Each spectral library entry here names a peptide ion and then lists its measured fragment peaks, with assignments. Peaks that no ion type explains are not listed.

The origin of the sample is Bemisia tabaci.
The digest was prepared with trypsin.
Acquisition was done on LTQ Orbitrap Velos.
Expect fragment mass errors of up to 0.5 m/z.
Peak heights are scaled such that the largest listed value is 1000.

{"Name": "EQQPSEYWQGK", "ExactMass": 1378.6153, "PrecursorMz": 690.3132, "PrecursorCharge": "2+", "mz": [497.9,518.2,519.3,561.7,663.3,810.4,811.5,844.2,862.4,880.4,881.4,897.3,898.4,976.4,977.4,994.3,995.3,1030.4,1122.4,1123.3,1159.4,1176.4], "ab": [99,150,32,88,187,97,18,87,24,104,30,36,18,36,38,1000,360,64,86,29,36,28], "ion": ["y8^2","y4","y4 M+1","y9^2","y5-H2O","y6","y6 M+1","b7-H2O","b7","y7-NH3","y7-NH3 M+1","y7","y7 M+1","y8-H2O","y8-NH3","y8","y8 M+1","b8-H2O","y9","y9 M+1","b9-NH3","b9"]}
Est. probability: 0.99

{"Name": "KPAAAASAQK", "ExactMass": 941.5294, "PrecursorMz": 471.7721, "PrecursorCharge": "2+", "mz": [226.2,408.1,433.3,462.9,504.3,505.3,575.3,576.3,646.3,647.4,668.3,669.4,717.4,718.4,814.4,815.4], "ab": [67,665,52,1000,61,24,116,27,188,53,75,34,301,97,639,262], "ion": ["b2","y9^2","y4","precursor-H2O^2","y5","y5 M+1","y6","y6 M+1","y7","y7 M+1","b8","b8 M+1","y8","y8 M+1","y9","y9 M+1"]}
Est. probability: 0.99

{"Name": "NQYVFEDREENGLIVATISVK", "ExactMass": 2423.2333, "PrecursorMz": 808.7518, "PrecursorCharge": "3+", "mz": [406.4,505.2,547.3,618.4,619.4,656.0,699.5,717.4,718.5,789.1,797.9,822.6,830.5,831.6,845.6,854.5,887.1,939.6,960.6,1000.5,1010.1,1046.4,1091.6], "ab": [125,65,105,205,78,70,53,568,173,465,460,90,476,277,164,316,158,442,672,60,483,187,1000], "ion": ["b3","b4","y5","y6","y6 M+1","b10^2","y7-H2O","y7","y7 M+1","b13-H2O^2","b13^2","y15^2","y8","y8 M+1","b14-H2O^2","b14^2","y16^2","b16^2","y17^2","y10","y18^2","b18^2","y19^2"]}
Est. probability: 0.99

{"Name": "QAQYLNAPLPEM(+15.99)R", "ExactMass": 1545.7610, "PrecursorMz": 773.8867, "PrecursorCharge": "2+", "mz": [474.3,475.3,548.2,549.2,587.3,588.4,604.3,605.3,661.4,718.4,758.4,759.4,765.1,789.3,790.4,829.4,830.4,943.4,944.4,981.4,982.4,983.5,999.4,1000.4,1056.4,1057.4,1219.4,1220.4,1225.5], "ab": [146,44,742,152,125,40,55,18,31,75,551,195,1000,76,26,157,82,228,115,28,94,61,297,133,79,43,64,41,28], "ion": ["b4-NH3","b4-NH3 M+1","y4","y4 M+1","b5-NH3","b5-NH3 M+1","b5","b5 M+1","y5","b6","y6","y6 M+1","precursor-H2O^2","b7","b7 M+1","y7","y7 M+1","y8","y8 M+1","b9-H2O","b9-NH3","b9-NH3 M+1","b9","b9 M+1","y9","y9 M+1","y10","y10 M+1","b11"]}
Est. probability: 0.99